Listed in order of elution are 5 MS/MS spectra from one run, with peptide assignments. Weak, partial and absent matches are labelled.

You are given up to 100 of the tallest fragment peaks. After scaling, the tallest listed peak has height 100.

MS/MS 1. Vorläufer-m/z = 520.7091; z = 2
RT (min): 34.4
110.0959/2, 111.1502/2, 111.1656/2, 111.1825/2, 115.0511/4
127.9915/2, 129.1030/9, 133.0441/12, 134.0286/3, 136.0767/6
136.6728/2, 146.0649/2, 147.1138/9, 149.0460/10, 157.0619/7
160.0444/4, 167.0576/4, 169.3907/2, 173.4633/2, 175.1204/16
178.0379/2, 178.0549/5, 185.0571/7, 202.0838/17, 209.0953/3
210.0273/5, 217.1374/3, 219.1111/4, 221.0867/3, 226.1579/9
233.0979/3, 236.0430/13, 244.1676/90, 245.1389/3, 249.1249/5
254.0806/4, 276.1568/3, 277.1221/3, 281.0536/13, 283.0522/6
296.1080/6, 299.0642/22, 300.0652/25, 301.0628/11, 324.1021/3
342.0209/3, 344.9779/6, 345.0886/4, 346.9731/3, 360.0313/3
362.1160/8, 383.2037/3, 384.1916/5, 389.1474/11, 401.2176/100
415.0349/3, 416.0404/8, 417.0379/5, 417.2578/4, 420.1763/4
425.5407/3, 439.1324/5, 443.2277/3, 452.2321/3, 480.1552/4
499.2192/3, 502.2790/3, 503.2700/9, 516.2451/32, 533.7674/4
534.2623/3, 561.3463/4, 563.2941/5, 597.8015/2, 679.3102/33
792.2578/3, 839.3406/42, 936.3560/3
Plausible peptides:
1. SNC(cam)YDPER: high, 99%
Elemental formula: C41H61N13O17S
Fragment assignments: {"133.0441": "immonium C(cam)", "136.0767": "immonium Y", "175.1204": "y1", "185.0571": "b2-17", "202.0838": "b2", "296.1080": "internal C(cam)Y-28", "324.1021": "internal C(cam)Y", "345.0886": "b3-17", "362.1160": "b3", "383.2037": "y3-18", "384.1916": "y3-17", "401.2176": "y3", "420.1763": "y6^2", "439.1324": "internal C(cam)YD", "499.2192": "y4-17", "516.2451": "y4", "679.3102": "y5", "839.3406": "y6", "936.3560": "y7-17"}

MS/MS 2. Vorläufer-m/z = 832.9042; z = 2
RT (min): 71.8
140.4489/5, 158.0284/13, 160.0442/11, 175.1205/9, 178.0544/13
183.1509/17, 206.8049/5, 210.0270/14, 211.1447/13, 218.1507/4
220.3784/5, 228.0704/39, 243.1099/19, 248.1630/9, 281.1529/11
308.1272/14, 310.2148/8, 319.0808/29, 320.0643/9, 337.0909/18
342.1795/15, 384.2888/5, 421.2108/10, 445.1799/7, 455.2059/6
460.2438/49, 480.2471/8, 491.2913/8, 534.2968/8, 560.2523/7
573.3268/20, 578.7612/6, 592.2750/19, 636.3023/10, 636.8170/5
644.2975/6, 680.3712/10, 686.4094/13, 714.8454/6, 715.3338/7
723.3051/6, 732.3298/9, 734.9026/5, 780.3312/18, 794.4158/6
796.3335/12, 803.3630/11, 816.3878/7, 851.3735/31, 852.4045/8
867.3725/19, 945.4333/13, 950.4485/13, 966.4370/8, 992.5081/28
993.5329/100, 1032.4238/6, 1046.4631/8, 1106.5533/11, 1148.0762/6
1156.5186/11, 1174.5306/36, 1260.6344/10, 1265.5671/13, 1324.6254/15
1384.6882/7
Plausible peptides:
1. KEEEQATETQPIVY: fairly high, 90%
Elemental formula: C72H113N17O28
Fragment assignments: {"281.1529": "y2", "491.2913": "y4", "578.7612": "b10-18^2", "636.3023": "b11^2", "644.2975": "b5", "715.3338": "b6", "816.3878": "b7", "945.4333": "b8", "1046.4631": "b9", "1156.5186": "b10-18", "1174.5306": "b10", "1260.6344": "y11-18", "1384.6882": "b12"}

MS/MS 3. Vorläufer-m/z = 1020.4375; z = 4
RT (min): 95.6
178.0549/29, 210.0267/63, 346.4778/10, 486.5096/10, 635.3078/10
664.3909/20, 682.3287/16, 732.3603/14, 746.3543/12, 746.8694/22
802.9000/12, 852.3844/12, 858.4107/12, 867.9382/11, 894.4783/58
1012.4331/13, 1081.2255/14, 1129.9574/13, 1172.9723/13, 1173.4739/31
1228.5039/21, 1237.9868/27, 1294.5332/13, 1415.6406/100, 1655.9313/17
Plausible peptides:
1. LKDLGHPVEEEDELESGDQEDEDDESEDPGKDLDHI with an M+1 precursor: low, 45%
2. LKDLGHPVEEEDELESGDQ(deam)EDEDDESEDPGKDLDHI: very low, 10%
The extra dalton could be deamidation or an isotope peak.
Fragment assignments (best match): {"664.3909": "b6", "746.3543": "b13^2", "802.9000": "b14^2", "858.4107": "b15-18^2", "894.4783": "y8", "1172.9723": "y21^2", "1173.4739": "y21^2+i", "1228.5039": "y22-18^2"}

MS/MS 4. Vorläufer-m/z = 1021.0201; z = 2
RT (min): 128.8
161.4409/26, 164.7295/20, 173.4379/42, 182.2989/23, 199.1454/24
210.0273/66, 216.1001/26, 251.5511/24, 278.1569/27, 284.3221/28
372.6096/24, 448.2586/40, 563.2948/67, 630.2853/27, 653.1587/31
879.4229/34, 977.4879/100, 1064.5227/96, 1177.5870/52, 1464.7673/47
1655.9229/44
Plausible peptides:
1. VVSQYSSLLSPMSVN(deam)AVMK: fairly high, 90%
Elemental formula: C89H149N21O29S2
Fragment assignments: {"199.1454": "b2", "216.1001": "internal SQ", "278.1569": "y2", "448.2586": "y4", "563.2948": "y5", "977.4879": "y9", "1064.5227": "y10", "1177.5870": "y11", "1464.7673": "y14"}

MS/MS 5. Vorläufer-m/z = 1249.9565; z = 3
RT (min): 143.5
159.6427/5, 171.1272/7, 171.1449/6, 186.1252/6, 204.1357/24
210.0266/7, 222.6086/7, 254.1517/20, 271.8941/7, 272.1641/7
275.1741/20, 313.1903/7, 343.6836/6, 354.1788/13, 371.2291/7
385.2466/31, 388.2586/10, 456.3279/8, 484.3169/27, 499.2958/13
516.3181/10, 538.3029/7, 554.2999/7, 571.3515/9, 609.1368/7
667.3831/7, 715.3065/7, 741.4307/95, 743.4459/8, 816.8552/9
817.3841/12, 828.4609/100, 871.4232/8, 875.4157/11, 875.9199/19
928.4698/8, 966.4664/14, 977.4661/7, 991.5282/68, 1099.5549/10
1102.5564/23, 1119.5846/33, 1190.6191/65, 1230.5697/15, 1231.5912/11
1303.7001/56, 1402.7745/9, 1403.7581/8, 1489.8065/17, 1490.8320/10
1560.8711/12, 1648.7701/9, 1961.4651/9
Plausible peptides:
1. ASLLVSNQN(deam)GNMYTSSVYGSLASVLAQYSPQQLAGK: fairly high, 90%
Elemental formula: C163H259N43O56S
Fragment assignments: {"186.1252": "y2-18", "204.1357": "y2", "254.1517": "b3-18", "272.1641": "b3", "275.1741": "y3", "313.1903": "internal LAQ", "354.1788": "internal PQQ", "371.2291": "y4-17", "385.2466": "b4", "388.2586": "y4", "484.3169": "b5", "499.2958": "y5-17", "516.3181": "y5", "538.3029": "internal PQQLA", "571.3515": "b6", "667.3831": "b7-18", "741.4307": "y7", "828.4609": "y8", "928.4698": "b9", "991.5282": "y9", "1099.5549": "b11", "1102.5564": "y10-17", "1119.5846": "y10", "1190.6191": "y11", "1230.5697": "b12", "1303.7001": "y12", "1402.7745": "y13", "1489.8065": "y14", "1560.8711": "y15"}

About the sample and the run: Sample organism: Homo sapiens. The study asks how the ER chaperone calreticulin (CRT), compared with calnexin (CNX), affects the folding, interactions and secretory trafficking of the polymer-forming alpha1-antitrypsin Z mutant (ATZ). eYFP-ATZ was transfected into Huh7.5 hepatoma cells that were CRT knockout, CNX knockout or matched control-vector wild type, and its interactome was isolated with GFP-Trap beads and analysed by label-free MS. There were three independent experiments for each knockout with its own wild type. Recorded for this sample: strain: Huh7.5; material: hepatoma cells; treatment: transfected with eYFP-ATZ; extract: GFP-Trap pull-down of eYFP-ATZ. Digest: trypsin. Fragmentation method: HCD.